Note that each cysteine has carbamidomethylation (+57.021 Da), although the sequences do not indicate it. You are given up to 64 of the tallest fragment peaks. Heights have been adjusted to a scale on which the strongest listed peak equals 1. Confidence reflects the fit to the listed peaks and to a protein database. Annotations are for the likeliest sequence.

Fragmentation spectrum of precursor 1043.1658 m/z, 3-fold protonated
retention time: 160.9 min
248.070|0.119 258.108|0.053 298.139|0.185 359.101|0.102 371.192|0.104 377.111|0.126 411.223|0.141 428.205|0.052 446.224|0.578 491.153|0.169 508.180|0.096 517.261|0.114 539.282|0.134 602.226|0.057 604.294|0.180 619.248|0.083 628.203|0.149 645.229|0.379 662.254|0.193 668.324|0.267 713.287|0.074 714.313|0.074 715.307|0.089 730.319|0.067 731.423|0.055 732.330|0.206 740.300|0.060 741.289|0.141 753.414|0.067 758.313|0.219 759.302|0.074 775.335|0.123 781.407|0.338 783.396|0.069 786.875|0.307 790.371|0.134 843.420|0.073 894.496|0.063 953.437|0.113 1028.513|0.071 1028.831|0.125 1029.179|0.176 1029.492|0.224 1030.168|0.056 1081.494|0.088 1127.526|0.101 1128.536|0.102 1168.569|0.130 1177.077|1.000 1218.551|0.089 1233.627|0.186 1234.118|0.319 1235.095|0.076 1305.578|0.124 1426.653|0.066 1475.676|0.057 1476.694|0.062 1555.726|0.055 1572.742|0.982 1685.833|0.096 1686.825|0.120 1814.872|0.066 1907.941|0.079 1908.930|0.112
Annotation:
446.224: y4
517.261: y5
604.294: y6
790.371: y7
953.437: y8
1081.494: y9
1218.551: y10
1305.578: y11
1475.676: y13
1572.742: y14
786.875: y14++
1685.833: y15
843.420: y15++
1814.872: y16
1028.513: y18++
1128.536: y20++
1177.077: y21++
1233.627: y22++
248.070: b2
377.111: b3
491.153: b4
662.254: b5
775.335: b6
1555.726: b13
1168.569: y21-NH3++
359.101: b3-H2O
645.229: b5-NH3
758.313: b6-NH3
258.108: QE internal
298.139: PAE internal
371.192: ELQ internal
411.223: LPAE internal
539.282: PAELQ internal
668.324: PAELQE internal
1234.118: y22++ 13C
1686.825: y15 13C
Sequence: CSENK[Carbamyl]LPAELQELPGLSHQYWSAPSDK
Probability: 99%
Modifications: carbamylation on K5
Calculated monoisotopic mass: 3126.4717 Da
Precursor mass error: +1.2 ppm
Bond coverage: 19 of 26
Measured neutral mass: 3126.476 Da
Residues whose order the peaks leave open: C1-S2, A8-E9, L10-Q11, G15-L16, P24-K27

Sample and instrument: This one is from Homo sapiens. Experimental condition: strain: LoVo. Enzymatic digestion was performed using trypsin. Fragmentation method: HCD.